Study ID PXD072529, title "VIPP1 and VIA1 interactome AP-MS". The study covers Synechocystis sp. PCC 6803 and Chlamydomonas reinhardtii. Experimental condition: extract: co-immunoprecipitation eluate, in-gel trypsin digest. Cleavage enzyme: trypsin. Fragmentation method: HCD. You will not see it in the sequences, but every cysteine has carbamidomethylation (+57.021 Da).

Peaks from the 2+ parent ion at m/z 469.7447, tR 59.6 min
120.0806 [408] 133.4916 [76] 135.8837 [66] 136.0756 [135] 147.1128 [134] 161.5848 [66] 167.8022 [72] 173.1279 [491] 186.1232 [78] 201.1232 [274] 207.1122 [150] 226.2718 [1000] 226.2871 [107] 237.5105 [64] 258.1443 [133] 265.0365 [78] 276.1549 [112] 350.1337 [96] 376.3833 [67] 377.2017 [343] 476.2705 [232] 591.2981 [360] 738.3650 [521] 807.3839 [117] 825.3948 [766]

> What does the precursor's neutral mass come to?
Using (m/z − 1.00728) × 2, the mass is 937.475 Da.

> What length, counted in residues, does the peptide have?
It has 8 residues.

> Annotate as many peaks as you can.
  147.1128 y1
  276.1549 y2
  377.2017 y3
  476.2705 y4
  591.2981 y5
  738.3650 y6
  825.3948 y7
  201.1232 b2
  258.1443 y2-H2O
  807.3839 y7-H2O
  173.1279 a2
  350.1337 int. SFD
  120.0806 imm(F)

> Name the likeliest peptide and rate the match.
  LSFDVTEK, 99%

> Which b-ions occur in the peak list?
b2.

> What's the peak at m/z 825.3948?
What appears at m/z 825.3948 is y7, namely the last 7 residues (SFDVTEK), charge 1+.

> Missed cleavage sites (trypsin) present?
There are none.

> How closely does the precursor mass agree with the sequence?
The expected m/z is 469.7451, making the error -0.9 ppm.